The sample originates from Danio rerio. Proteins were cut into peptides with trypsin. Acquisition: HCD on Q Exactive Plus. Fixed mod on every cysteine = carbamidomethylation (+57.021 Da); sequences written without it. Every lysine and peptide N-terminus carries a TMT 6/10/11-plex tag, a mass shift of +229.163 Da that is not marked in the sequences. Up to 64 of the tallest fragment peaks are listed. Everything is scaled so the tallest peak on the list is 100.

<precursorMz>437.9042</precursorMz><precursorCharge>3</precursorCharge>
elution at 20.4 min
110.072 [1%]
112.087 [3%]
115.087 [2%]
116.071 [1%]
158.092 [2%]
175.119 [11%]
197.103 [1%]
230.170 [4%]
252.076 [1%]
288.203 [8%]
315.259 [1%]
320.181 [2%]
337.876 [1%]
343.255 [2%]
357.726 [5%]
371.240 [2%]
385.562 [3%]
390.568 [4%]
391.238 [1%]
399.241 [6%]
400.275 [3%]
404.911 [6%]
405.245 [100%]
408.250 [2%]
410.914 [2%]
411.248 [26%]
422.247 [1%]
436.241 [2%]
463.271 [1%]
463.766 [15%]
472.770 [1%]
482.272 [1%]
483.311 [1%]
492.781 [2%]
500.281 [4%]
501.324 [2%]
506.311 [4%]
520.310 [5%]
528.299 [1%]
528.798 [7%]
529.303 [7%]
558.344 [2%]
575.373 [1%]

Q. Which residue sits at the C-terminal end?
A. R, arginine.

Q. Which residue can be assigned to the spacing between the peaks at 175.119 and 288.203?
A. The two peaks differ by 113.084; this matches leucine or isoleucine (L/I), residue mass 113.084.

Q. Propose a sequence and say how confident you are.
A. {"IGTGRET(ph)LR": 0.99}

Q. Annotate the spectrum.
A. 405.245 -> precursor-H3PO4^3+; 463.766 -> b7-H3PO4^2+; 175.119 -> y1; 288.203 -> y2; 357.726 -> b5^2+; 520.310 -> b8-H3PO4^2+; 500.281 -> y4-H3PO4; 230.170 -> tag ion; 400.275 -> b2; 112.087 -> immonium R-NH3; 158.092 -> y1-NH3; 371.240 -> y3-H3PO4; 501.324 -> b3; 436.241 -> y8-H3PO4^2+; 343.255 -> b1; 558.344 -> b4; 315.259 -> a1; 422.247 -> b6^2+; 483.311 -> b3-H2O

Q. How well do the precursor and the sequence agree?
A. m/z calculated: 437.9043. Resulting error: -0.2 ppm.

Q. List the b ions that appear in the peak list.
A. b1, b2, b3, b4, b5 and b6.

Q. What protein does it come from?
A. GAIP c-terminus interacting protein 2 (gipc2, Q7ZV93), residues 231 to 239.